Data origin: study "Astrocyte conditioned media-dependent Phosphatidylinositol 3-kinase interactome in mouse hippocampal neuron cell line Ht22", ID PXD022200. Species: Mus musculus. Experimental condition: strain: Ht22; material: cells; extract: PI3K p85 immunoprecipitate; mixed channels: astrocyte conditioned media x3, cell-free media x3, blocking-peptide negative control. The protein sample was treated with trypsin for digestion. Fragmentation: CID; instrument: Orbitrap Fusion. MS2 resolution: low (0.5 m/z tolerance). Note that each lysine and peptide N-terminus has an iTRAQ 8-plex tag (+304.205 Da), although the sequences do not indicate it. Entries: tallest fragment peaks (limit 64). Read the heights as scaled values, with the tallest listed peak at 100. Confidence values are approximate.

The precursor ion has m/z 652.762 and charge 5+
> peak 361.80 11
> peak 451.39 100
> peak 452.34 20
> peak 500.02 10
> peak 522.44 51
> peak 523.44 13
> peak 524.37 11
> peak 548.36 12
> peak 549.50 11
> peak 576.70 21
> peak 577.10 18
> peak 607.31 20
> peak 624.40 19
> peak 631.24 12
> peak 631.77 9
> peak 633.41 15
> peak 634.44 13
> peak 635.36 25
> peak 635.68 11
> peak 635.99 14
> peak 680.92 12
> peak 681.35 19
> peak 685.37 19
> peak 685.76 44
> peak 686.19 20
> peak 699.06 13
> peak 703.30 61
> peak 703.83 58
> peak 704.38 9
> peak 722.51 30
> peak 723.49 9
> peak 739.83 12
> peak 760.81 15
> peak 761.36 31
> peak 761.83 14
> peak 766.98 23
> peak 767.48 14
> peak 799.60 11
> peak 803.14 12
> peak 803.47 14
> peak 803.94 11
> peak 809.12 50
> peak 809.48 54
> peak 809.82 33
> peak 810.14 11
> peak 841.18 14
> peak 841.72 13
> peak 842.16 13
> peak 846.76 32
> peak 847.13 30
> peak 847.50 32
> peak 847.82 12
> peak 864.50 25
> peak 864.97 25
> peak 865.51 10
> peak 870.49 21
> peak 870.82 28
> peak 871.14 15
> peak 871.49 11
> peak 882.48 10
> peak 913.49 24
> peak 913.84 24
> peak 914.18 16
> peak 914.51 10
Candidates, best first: {"N[+0.9840]GFIQSLKDDPSQSANLLAEAK": 0.75}
Peaks accounted for: 451.39 -> y1, 452.34 -> y1 13C, 522.44 -> y2, 523.44 -> y2 13C, 624.40 -> b3, 722.51 -> y4, 723.49 -> y4 13C, 766.98 -> y12 2+, 847.50 -> b5-H2O